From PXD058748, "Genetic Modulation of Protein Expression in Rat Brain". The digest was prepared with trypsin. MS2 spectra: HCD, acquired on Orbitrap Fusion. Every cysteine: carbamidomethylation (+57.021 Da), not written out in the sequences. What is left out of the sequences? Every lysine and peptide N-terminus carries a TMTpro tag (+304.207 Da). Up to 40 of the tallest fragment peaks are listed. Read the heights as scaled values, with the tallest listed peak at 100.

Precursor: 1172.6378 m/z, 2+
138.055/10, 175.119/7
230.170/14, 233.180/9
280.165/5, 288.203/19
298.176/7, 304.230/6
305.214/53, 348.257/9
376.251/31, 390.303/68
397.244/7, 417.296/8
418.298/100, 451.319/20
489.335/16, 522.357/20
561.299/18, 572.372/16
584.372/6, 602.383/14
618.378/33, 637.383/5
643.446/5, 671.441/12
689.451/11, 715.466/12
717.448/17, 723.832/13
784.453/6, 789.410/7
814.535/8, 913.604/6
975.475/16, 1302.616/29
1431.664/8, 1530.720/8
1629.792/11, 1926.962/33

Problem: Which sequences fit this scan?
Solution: {"LPSIVVEPTEGEVESGELR": "highly likely"}

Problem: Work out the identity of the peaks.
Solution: 175.119: y1; 288.203: y2; 561.299: y5; 789.410: y7; 975.475: y9; 1302.616: y12; 1431.664: y13; 1530.720: y14; 1629.792: y15; 1926.962: y18; 418.298: b1; 602.383: b3; 715.466: b4; 814.535: b5; 913.604: b6; 584.372: b3-H2O; 390.303: a1; 280.165: int. PSI-H2O; 298.176: int. PSI; 397.244: int. PSIV; 305.214: whole tag

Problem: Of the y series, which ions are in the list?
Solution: y1, y2, y5, y7, y9, y12, y13, y14, y15 and y18.

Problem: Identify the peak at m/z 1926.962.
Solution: m/z 1926.962 is y18: the last 18 residues (PSIVVEPTEGEVESGELR), charge 1+.

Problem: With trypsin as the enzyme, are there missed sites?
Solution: None were missed.